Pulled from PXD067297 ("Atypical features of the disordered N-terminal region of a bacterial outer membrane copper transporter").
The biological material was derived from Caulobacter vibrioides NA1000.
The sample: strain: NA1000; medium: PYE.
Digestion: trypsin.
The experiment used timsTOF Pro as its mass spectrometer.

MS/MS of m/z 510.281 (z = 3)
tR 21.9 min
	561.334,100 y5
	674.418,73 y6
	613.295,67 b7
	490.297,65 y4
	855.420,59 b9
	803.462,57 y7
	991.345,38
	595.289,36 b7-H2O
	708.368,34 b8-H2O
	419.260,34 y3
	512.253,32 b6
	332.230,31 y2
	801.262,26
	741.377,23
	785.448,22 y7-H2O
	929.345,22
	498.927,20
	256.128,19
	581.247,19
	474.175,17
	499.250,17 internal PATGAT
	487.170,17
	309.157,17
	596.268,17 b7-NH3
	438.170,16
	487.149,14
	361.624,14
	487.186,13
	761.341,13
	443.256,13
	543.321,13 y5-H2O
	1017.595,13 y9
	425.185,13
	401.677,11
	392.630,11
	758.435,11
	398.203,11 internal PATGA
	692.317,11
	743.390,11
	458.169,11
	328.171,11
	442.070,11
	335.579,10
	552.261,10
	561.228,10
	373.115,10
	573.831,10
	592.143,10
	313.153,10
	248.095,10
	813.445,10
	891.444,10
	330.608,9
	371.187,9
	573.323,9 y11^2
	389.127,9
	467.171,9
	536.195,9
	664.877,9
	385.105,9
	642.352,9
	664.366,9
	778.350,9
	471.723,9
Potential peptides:
  NPATGATIEIAASK[Carbamidomethyl]K (70%)
  NPATGATIEIAASKK[Carbamidomethyl] (5%)
Positional isomers that this scan does not fully resolve.